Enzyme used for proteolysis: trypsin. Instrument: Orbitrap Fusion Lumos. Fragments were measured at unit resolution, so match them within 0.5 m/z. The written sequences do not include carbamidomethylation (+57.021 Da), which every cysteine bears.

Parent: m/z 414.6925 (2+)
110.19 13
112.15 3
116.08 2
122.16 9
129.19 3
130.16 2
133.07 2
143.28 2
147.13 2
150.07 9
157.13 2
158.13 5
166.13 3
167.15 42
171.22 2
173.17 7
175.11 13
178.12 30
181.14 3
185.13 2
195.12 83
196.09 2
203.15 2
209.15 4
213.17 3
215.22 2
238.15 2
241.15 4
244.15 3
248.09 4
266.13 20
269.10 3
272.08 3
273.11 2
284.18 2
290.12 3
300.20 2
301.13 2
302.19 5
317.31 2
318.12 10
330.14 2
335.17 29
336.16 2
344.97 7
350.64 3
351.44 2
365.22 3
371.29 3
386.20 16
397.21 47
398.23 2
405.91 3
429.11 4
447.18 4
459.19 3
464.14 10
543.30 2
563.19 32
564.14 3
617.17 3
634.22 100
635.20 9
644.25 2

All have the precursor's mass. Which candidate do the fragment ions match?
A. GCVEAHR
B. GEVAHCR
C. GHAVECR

Answer: C

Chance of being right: 99%
Peak labels: 110.19: H immonium, 158.13: y1-NH3+, 167.15: a2+, 175.11: y1+, 195.12: b2+, 248.09: b3-H2O+, 266.13: b3+, 318.12: y2-NH3+ or y5++, 335.17: y2+, 365.22: b4+, 386.20: y6++, 447.18: y3-NH3+, 464.14: y3+, 563.19: y4+, 564.14: y4+ isotope, 634.22: y5+, 635.20: y5+ isotope